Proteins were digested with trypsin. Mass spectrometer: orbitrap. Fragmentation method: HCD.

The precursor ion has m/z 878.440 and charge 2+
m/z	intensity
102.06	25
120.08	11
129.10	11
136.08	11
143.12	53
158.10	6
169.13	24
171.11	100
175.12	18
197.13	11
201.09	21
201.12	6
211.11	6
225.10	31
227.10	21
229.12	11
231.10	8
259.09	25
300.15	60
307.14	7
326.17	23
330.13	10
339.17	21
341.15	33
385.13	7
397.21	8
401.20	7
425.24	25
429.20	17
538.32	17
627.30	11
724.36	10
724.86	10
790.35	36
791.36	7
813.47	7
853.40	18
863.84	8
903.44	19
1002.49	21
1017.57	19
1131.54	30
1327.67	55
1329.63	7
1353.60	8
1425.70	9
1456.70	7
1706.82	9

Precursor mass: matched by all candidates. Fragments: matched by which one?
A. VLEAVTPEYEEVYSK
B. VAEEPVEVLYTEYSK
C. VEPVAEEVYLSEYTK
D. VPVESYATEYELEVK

(B)
Count the b and y ions that match: 2 for A, 10 for B, 6 for C and 2 for D.

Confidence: 99%
Peak assignments: imm E (102.06), y1-H2O+ (129.10), imm Y (136.08), a2+ (143.12), PV-CO internal (169.13), b2+ (171.11), PV internal (197.13), AE internal (201.09), VE-CO internal (201.12), VE-H2O internal (211.11), EP internal (227.10), VE internal (229.12), TE internal (231.10), EE internal (259.09), b3+ (300.15), EPV internal (326.17), AEE internal (330.13), y3+ (397.21), a4+ (401.20), PVEV internal (425.24), b4+ (429.20), PVEVL internal (538.32), y5+ (627.30), y6+ (790.35), y7+ (903.44), y8+ (1002.49), y9+ (1131.54), y11+ (1327.67), y12+ (1456.70)